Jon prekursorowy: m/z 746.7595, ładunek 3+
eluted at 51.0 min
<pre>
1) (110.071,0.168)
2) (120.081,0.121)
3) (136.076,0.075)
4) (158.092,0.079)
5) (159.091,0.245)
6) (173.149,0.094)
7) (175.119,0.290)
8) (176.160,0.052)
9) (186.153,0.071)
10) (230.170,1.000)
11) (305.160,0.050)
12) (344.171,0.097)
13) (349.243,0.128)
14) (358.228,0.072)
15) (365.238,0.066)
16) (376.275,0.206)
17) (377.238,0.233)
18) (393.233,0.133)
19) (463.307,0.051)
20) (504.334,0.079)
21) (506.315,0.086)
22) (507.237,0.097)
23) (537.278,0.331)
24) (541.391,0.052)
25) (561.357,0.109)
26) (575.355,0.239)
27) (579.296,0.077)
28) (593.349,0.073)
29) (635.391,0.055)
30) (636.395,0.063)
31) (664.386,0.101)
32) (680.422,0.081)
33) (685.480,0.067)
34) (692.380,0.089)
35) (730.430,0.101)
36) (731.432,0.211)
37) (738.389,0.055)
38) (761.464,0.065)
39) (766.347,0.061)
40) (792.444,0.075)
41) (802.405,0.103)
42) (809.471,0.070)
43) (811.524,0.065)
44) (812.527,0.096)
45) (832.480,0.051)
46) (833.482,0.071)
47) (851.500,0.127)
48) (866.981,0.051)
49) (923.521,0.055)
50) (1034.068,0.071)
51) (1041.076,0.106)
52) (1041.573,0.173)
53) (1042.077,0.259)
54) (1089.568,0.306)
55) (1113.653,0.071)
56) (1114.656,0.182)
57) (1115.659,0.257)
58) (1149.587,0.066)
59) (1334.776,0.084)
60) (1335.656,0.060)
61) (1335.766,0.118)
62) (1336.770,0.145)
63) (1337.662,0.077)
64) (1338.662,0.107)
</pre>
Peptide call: (+229.16)-YLSAQK(+229.16)PLLNDSQFR
Est. probability: 99%
Elemental formula: C96[13C]8H166N24[15N]2O28
Calculated monoisotopic mass: 2237.2574 Da
Share of listed intensity explained: 42%
Cleavages seen: 10 of 14
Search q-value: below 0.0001
Species: Mus musculus
Precursor neutral mass: 2237.257 Da
Labelled peaks:
* 120.081 = Imm-F
* 136.076 = Imm-Y
* 158.092 = y1-NH3
* 175.119 = y1
* 230.170 = cleaved tag
* 305.160 = y2-NH3
* 365.238 = a1
* 393.233 = b1
* 506.315 = b2
* 537.278 = y4
* 575.355 = b6++
* 593.349 = b3
* 636.395 = a4
* 664.386 = b4
* 680.422 = b8++
* 766.347 = y6
* 792.444 = b5
* 851.500 = b11++
* 866.981 = y13++
* 923.521 = y14++
* 1089.568 = y9

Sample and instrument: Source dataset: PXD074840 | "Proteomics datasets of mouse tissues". The biological material was derived from Mus musculus. Experimental condition: strain: C57BL/6N; sex: male and female mixed in TMT set. Digestion protease: trypsin. The instrument was Orbitrap Exploris 240, and the fragmentation method was HCD.